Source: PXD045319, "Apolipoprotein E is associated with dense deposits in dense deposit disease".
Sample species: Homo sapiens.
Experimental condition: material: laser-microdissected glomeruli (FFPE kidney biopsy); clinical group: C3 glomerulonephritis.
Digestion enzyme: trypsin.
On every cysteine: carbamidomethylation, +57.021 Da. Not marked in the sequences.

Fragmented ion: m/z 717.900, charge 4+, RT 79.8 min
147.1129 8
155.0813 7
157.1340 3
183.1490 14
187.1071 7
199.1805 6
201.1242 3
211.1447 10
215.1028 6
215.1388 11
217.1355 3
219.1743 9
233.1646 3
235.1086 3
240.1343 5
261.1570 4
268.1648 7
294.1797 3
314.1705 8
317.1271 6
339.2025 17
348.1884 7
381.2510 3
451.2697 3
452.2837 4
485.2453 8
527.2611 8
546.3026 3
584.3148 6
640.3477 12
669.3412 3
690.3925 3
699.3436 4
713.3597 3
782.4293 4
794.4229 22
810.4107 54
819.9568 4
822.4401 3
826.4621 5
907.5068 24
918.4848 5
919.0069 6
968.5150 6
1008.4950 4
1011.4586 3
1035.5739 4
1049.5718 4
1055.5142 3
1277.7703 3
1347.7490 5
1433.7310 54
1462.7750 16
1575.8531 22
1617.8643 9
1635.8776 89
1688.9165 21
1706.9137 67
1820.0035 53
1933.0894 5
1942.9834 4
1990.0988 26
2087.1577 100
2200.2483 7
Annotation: 147.1129 y1; 155.0813 int PG; 183.1490 int PL-CO; 201.1242 int LS; 211.1447 int PL; 215.1388 int TL; 240.1343 b3; 261.1570 y2; 268.1648 int LPG; 317.1271 int QGM; 339.2025 int PLQ; 348.1884 y3; 381.2510 int LPGL; 452.2837 int PGLLA; 485.2453 y4; 527.2611 int PLQGM; 584.3148 y5; 640.3477 int PLQGML; 669.3412 b7; 713.3597 y6; 782.4293 b8; 810.4107 y7; 918.4848 b10-H2O; 1035.5739 y20-NH3^2+; 1049.5718 b11; 1055.5142 y10; 1617.8643 y15-H2O; 1635.8776 y15; 1688.9165 y16-H2O; 1706.9137 y16; 1820.0035 y17; 1933.0894 y18; 1990.0988 y19; 2087.1577 y20; 2200.2483 y21
Interpretation: AAPLQGMLPGLLAPLRTLSGTPEVHSNK
Confidence: 99%
Other candidates: none
Mods: none; Chemical formula: C127H214N36O37S; Share of listed intensity explained: 71%; Species: Homo sapiens; Observed mass: 2867.571 Da